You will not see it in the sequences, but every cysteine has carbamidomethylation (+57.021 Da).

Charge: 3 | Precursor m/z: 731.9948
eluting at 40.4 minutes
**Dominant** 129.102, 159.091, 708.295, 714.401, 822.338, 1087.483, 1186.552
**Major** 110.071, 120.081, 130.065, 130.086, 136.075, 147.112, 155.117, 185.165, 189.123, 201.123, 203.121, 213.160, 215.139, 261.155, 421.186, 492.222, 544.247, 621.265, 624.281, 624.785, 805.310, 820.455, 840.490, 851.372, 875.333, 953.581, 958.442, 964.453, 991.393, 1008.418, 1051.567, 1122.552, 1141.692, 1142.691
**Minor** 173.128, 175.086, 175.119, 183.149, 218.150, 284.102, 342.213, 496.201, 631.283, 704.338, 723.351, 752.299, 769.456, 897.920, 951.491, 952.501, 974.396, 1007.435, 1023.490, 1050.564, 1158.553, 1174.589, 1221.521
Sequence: VLM(ox)AQHFDEVWNSEACNK
Reliability: firm, 99%
Modified residues: oxidation on M3
Elemental formula: C94H140N26O31S2
Theoretical neutral mass: 2192.9619 Da
Cleavages seen: 11 of 17
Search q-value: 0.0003
Source protein: ATP-dependent DNA helicase Q1 (RECQL, P46063)
Location: 456-473
Organism: Homo sapiens
Neutral mass: 2192.963 Da
Order taken from the database: V1-L2, M3-D8
Peak labels: 147.11 = y1, 261.16 = y2, 421.19 = y3, 492.22 = y4, 621.27 = y5, 708.30 = y6, 822.34 = y7, 1008.42 = y8, 213.16 = b2, 958.44 = b8, 1087.48 = b9, 544.25 = b9(2+), 1186.55 = b10, 129.10 = y1-18, 130.09 = y1-17, 805.31 = y7-17, 496.20 = y8-17(2+), 1023.49 = b9-64, 1122.55 = b10-64, 185.17 = a2, 1158.55 = a10, 110.07 = immonium H, 120.08 = immonium F, 159.09 = immonium W

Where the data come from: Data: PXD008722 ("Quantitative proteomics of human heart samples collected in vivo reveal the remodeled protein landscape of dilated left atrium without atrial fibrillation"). This one is from Homo sapiens. Recorded for this sample: material: right atrium biopsy; clinical group: mitral valve regurgitation; fraction: 3. Enzyme used for proteolysis: trypsin. Run on Q Exactive, fragmented with HCD.